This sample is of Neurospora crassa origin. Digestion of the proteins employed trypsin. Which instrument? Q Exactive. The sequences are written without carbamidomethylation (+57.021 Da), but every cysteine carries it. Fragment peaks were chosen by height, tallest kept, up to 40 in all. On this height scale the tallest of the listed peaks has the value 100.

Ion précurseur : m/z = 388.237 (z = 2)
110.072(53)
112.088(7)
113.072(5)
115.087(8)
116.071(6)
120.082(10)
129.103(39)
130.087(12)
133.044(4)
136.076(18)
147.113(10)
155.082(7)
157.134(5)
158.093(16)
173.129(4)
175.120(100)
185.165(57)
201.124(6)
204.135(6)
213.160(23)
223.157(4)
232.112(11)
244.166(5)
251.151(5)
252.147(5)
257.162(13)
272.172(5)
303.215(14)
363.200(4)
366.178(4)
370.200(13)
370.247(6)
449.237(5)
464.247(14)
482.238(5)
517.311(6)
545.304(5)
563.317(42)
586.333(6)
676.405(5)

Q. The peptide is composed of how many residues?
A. 7 residues long.

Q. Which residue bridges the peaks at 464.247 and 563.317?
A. Gap: 99.070 | Match: valine (V) | Residue mass: 99.068

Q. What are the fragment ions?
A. y1 +R at 175.12, y3 +TS at 363.20, y4 +T at 464.25, y5 +V at 563.32, y6 +I at 676.41, b2 +VI at 213.16, y1-NH3 at 158.09, y5-H2O at 545.30, a2 at 185.17, VT-CO internal at 173.13, VT internal at 201.12, imm R-NH3 at 112.09

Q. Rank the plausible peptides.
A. VIVTTSR (secure, 99%)

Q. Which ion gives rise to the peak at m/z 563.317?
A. What appears at m/z 563.317 is y5, namely the last 5 residues (VTTSR), charge 1+.

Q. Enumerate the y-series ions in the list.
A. y1, y3, y4, y5 and y6.

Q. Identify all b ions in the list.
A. b2.

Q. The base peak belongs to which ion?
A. The ion y1 gives the peak at m/z 175.120; it corresponds to the last residue (R), charge 1+.